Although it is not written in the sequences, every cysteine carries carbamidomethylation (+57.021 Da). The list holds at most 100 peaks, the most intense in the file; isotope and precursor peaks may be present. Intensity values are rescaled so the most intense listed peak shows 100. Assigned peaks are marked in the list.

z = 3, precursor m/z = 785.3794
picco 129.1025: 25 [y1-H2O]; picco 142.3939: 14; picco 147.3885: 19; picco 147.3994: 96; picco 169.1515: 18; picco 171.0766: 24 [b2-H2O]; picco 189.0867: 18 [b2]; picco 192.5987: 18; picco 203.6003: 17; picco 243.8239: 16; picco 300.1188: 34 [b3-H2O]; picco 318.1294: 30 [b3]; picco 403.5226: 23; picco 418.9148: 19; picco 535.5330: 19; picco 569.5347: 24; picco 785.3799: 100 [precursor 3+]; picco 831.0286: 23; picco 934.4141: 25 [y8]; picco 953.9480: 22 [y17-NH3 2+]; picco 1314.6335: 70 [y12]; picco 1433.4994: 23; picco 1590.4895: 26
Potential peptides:
- STEIQSEHKPSPVTENNQSNK	possible

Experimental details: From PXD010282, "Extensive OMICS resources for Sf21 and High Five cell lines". Organisms in this study: Spodoptera frugiperda and Trichoplusia ni. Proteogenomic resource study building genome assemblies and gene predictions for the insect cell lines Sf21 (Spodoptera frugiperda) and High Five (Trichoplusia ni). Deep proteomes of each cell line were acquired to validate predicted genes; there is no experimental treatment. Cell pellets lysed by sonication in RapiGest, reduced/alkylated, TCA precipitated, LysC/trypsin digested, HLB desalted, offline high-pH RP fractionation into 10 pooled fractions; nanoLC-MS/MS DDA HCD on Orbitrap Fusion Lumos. Protease for the digest: trypsin. Fragment peaks have been charge-reduced to 1+ wherever their charge could be determined.